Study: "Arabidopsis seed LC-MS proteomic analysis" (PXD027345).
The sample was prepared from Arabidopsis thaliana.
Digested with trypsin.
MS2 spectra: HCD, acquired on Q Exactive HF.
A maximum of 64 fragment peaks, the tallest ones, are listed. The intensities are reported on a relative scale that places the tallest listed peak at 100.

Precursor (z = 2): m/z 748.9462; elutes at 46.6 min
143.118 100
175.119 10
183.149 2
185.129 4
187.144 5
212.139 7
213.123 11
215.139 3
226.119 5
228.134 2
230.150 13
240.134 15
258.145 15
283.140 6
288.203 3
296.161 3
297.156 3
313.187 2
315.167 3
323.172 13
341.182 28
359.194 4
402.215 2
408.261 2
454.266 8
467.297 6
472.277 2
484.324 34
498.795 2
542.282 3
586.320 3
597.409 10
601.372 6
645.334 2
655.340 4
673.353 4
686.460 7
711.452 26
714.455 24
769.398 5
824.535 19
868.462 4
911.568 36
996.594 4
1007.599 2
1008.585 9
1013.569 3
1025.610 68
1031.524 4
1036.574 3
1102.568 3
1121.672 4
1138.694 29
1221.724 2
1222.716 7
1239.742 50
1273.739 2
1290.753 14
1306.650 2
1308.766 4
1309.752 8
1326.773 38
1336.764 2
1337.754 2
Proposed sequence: [+57.0215]-ISTLNSLNLPVLR [0.65]; alternatively something else [0.35]
Observed mass: 1495.878 Da
Assignments:
- a1, 143.12
- y9, 1025.61
- y11, 1239.74
- y12, 1326.77
- y8, 911.57
- y4, 484.32
- y10, 1138.69
- b3-H2O, 341.18
- y6, 711.45
- y7, 824.54
- b2-H2O, 240.13
- b2, 258.15
- a2, 230.15
- y5, 597.41
- y1, 175.12
- y9-NH3, 1008.59
- y12-NH3, 1309.75
- b4-H2O, 454.27
- y11-NH3, 1222.72
- y4-NH3, 467.30
- internal TL-CO, 187.14
- b3, 359.19
- b6-H2O, 655.34
- y12-H2O, 1308.77
- y10-NH3, 1121.67
- b6, 673.35
- y2, 288.20
- internal LNS-H2O, 297.16
- internal TL, 215.14
- internal LNS, 315.17
- b5, 586.32
- b9, 1013.57
- b4, 472.28
- y9-H2O, 1007.60
- internal LN, 228.13
- y11-H2O, 1221.72